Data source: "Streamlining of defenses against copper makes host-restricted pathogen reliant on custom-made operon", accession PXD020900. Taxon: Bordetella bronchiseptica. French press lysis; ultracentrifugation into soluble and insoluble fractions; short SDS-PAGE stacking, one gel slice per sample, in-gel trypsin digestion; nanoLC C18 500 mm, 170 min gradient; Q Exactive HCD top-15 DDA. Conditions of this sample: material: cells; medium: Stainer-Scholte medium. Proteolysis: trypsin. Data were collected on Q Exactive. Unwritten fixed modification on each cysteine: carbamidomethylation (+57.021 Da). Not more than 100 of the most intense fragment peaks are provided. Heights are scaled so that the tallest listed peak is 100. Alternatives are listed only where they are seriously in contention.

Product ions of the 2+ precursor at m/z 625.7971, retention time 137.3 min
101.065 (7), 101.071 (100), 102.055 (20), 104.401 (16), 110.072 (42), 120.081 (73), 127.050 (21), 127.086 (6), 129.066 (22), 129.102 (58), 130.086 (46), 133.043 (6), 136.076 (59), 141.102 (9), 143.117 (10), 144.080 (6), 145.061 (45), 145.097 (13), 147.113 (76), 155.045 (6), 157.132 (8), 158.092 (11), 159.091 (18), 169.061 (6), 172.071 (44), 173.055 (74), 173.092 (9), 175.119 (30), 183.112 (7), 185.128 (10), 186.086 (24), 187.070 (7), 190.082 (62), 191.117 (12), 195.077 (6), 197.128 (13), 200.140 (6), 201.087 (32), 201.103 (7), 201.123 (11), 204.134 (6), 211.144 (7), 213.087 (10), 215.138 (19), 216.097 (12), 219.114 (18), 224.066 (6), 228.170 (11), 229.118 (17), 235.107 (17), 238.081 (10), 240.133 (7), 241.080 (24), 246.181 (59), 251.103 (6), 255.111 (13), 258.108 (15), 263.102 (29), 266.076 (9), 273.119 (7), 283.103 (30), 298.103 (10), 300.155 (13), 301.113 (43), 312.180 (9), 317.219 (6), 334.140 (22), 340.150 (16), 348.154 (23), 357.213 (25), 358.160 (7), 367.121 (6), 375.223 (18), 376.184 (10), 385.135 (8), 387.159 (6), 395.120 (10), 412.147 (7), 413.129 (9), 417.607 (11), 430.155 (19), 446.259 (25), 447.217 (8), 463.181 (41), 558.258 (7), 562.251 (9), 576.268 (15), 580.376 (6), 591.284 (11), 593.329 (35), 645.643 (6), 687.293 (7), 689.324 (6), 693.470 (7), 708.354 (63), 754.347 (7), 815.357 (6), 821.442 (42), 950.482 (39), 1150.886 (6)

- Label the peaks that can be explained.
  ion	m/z
y1 +K	147.113
y2 +V	246.181
y3 +E	375.223
y4 +A	446.259
y5 +F	593.329
y6 +D	708.354
y7 +I	821.442
y8 +E	950.482
b2 +DG	173.055
b3 +Q	301.113
b4 +E	430.155
y1-H2O	129.102
y1-NH3	130.086
y2-H2O	228.170
y3-H2O	357.213
b2-H2O	155.045
b3-H2O	283.103
b4-H2O	412.147
b4-NH3	413.129
a2	145.061
a3	273.119
internal-AEV	300.155
internal-DFA	334.140
internal-EID-H2O	340.150
internal-FAE	348.154
internal-EID	358.160
internal-IDF	376.184
internal-DFAE	463.181
immonium Q	101.071
immonium E	102.055
immonium F	120.081

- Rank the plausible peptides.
  DGQEIDFAEVK, 99%

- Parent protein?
  Large ribosomal subunit protein uL23 (rplW, Q7WRC3), residues 88 to 98.

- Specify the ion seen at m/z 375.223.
  m/z 375.223, ion y3, the last 3 residues (EVK), charge 1+.